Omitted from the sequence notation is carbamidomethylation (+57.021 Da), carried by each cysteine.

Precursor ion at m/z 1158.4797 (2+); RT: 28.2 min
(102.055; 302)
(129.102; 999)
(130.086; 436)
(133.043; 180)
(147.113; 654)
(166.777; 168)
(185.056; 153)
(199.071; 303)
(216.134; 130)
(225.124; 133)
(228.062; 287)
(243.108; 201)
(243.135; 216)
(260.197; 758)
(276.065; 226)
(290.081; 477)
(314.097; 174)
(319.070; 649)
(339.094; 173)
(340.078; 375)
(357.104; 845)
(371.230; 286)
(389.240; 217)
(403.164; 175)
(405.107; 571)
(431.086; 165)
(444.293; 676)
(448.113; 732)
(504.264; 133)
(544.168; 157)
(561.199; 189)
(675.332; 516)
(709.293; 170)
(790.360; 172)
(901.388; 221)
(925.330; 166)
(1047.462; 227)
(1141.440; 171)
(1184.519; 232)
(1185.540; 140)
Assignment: (carb)-DCELENQEAHEQDGNDELK 99%
Modifications: carbamylation on the N-terminus | Elemental formula: C90H138N28O42S | Calculated mass: 2314.9244 Da | Bonds covered: 11 of 18 | Protein match: SAFB-like transcription modulator (SLTM, Q9NWH9) | Measured neutral mass: 2314.945 Da | Stretches of unproven order: D1-C2, E5-A9, E11-Q12, G14-N15
Peak labels:
- y1, 147.113
- y2, 260.197
- y3, 389.240
- y4, 504.264
- y6, 675.332
- y7, 790.360
- y9, 1047.462
- y10, 1184.519
- b2, 319.070
- b3, 448.113
- b4, 561.199
- y1-H2O, 129.102
- y1-NH3, 130.086
- y3-H2O, 371.230
- y8-NH3, 901.388
- internal EL-H2O, 225.124
- internal NQ, 243.108
- internal EL, 243.135
- internal CE, 290.081
- internal CEL, 403.164
- Imm-E, 102.055
- Imm-C(cam), 133.043

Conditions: Origin (species): Homo sapiens. Conditions of this sample: clinical group: histologically normal; time: adult; material: CD4+ T cells; extract: basic reversed-phase peptide fractionation; method: basic reversed-phase fractionation, LTQ Orbitrap Velos; fraction: 13. The proteins underwent trypsin digestion. Fragmented using HCD.